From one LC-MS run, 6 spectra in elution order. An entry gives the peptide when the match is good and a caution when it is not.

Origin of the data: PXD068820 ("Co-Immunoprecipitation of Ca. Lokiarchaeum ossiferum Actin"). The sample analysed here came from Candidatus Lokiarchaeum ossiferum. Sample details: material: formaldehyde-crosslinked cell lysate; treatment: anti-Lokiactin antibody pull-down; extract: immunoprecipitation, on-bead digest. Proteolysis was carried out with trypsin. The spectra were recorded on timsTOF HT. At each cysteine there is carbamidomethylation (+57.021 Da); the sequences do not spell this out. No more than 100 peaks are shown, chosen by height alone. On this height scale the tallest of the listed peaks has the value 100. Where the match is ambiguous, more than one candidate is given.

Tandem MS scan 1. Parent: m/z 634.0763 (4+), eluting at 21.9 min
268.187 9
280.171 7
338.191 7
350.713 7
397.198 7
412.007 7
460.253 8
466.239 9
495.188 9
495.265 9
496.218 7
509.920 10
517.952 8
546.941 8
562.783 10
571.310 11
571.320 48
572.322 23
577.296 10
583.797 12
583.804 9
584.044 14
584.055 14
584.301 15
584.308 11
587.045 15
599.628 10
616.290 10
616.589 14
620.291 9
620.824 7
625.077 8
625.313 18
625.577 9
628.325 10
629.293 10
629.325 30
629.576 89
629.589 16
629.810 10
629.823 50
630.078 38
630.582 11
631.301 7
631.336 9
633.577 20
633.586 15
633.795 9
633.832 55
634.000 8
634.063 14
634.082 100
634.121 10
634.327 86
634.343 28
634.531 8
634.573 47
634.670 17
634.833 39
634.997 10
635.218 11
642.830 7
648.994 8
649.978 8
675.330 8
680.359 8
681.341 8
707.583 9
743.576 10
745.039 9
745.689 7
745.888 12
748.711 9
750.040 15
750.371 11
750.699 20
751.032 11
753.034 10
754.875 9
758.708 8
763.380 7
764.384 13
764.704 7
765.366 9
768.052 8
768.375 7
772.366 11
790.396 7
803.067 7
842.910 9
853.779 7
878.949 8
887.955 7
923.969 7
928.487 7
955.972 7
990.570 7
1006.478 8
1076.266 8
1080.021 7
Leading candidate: no peptide assigned

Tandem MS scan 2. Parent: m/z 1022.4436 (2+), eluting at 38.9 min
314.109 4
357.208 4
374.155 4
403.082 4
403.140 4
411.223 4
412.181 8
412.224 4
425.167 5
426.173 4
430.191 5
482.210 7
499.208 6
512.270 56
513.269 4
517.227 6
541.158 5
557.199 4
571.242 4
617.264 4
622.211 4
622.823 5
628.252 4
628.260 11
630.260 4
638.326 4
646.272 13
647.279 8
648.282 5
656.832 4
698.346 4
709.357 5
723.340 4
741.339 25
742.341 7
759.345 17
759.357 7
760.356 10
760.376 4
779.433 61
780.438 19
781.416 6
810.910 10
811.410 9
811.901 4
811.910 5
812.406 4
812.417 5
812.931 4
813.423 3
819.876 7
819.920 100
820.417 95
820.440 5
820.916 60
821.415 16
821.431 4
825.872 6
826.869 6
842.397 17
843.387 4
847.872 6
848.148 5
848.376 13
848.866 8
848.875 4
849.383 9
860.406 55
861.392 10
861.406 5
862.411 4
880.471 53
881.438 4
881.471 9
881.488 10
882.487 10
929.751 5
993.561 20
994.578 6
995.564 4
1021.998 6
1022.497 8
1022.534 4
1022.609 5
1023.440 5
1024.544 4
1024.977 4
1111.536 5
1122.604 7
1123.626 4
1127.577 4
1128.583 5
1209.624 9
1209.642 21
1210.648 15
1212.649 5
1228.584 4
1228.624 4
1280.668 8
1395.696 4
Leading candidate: no confident match

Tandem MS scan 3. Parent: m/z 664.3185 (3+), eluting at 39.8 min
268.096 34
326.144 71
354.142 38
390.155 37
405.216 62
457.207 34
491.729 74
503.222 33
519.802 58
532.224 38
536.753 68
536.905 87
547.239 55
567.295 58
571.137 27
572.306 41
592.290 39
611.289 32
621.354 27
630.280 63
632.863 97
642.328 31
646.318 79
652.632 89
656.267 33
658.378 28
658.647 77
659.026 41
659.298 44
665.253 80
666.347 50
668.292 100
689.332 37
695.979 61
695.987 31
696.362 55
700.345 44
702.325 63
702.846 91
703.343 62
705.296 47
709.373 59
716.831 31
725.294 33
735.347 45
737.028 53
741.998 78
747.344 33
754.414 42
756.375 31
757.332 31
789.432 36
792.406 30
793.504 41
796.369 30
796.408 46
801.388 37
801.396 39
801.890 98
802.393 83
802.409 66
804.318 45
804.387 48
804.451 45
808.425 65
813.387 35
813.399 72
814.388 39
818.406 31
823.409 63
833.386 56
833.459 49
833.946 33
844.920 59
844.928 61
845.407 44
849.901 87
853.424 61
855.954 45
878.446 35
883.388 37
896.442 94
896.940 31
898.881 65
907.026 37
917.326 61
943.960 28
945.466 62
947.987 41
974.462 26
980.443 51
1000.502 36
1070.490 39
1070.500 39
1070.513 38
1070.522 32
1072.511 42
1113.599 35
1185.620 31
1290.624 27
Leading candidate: no peptide assigned

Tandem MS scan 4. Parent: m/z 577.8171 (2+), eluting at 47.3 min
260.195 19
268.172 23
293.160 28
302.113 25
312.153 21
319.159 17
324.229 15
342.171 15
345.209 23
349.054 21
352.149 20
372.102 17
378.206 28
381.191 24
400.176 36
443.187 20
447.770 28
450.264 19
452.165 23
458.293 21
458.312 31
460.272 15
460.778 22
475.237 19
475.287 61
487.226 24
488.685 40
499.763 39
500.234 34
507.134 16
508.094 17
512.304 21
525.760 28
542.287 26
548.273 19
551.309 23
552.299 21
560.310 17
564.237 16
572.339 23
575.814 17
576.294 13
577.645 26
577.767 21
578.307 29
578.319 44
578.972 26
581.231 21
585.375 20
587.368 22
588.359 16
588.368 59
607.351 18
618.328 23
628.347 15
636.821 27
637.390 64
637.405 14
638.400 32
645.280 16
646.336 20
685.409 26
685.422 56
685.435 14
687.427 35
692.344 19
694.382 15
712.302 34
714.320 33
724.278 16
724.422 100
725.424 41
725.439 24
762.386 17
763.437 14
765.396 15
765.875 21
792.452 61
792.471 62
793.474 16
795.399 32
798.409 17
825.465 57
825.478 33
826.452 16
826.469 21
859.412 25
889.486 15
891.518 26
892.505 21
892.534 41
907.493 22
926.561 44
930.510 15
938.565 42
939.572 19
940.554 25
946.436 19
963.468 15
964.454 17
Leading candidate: ESLTSYLTIK, probability 85%; alternatively other, probability 15%
Theoretical neutral mass: 1153.6231 Da
Explained intensity: 15%
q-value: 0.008
From protein: Flavin reductase like domain-containing protein (NEF87_004227, A0ABY6HWP9)
Labelled peaks: y2 = 260.195 | b3-H2O = 312.153 | y8-H2O²⁺ = 460.778 | b5-H2O = 500.234 | y5 = 637.390 | y6 = 724.422 | y6 iso1 = 725.424 | y7 = 825.478 | y8 = 938.565 | y8 iso1 = 939.572

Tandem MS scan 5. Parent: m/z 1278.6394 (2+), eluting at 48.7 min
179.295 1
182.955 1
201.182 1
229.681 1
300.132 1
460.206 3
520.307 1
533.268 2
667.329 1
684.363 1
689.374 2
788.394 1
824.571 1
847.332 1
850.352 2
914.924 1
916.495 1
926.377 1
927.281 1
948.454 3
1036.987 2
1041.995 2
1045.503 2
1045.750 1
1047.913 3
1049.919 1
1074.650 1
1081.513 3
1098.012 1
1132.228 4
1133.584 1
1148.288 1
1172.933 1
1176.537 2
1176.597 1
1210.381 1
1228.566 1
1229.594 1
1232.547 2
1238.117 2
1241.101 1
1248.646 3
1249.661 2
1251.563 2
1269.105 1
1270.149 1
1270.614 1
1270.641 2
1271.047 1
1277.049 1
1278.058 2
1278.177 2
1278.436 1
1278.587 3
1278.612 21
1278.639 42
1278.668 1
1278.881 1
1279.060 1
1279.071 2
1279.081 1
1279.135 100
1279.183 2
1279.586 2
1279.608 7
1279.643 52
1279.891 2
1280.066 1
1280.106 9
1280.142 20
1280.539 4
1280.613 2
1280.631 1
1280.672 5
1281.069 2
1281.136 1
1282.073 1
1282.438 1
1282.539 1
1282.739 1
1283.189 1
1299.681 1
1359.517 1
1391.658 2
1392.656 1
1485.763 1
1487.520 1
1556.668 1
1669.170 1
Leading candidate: unknown

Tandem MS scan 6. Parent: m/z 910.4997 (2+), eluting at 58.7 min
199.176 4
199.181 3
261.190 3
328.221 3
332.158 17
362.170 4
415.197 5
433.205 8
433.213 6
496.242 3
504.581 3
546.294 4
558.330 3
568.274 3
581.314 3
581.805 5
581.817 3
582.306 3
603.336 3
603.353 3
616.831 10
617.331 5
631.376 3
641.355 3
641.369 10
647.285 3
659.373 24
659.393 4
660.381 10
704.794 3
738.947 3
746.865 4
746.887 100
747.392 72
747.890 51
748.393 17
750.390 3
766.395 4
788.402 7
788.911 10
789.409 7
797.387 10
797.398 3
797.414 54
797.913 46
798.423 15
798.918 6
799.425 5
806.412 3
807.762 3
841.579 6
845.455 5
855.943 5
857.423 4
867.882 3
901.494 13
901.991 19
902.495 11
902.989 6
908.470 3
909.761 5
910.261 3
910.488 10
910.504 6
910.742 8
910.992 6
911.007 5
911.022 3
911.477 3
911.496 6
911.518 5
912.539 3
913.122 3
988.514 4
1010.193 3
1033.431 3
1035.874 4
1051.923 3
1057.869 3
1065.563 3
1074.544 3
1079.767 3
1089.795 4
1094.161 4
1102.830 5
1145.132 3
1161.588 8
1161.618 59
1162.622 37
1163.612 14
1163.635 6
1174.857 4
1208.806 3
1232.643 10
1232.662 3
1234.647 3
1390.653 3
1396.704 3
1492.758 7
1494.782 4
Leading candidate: no confident match